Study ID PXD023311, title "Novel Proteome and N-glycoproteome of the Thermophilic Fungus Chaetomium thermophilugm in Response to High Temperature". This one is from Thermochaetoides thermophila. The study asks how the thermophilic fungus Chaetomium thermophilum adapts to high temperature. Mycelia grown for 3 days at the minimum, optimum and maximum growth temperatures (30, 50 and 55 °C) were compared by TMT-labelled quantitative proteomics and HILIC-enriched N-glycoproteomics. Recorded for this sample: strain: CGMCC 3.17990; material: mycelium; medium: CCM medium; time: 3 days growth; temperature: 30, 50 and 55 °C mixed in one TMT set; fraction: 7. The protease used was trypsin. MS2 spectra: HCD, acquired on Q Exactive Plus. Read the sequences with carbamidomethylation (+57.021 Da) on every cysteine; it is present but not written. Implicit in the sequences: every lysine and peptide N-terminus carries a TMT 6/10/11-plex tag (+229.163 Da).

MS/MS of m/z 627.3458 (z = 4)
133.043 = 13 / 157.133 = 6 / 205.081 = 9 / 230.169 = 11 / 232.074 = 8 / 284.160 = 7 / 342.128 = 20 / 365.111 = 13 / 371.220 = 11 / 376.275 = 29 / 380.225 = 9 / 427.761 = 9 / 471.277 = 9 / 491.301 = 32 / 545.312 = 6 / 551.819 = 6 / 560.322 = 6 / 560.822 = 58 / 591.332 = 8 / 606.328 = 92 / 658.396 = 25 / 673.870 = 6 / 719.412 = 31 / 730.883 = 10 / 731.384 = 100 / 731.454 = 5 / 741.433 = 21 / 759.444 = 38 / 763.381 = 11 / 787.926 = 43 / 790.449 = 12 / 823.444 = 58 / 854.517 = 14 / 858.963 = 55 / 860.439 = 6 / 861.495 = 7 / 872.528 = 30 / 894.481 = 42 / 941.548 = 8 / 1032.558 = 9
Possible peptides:
- FVN[+0.9840]GDKPEDIAAAIDDK 95%
Molecular formula: C103[13C]12H183N22[15N]3O36; Mass error: -1.2 ppm; Explained intensity: 69%; Bond coverage: 12 of 16; From protein: O-acetylhomoserine aminocarboxypropyltransferase (CTHT_0008580, G0S034); Organism: Chaetomium thermophilum
Annotation:
230.169,tag ion
342.128,int(PED)
376.275,y1
491.301,y2
551.819,b6-H2O^2
560.822,b6^2
591.332,b3
606.328,y3
673.870,b8^2
719.412,y4
731.384,b9^2
763.381,b5
787.926,b10^2
790.449,y5
823.444,b11^2
858.963,b12^2
894.481,b13^2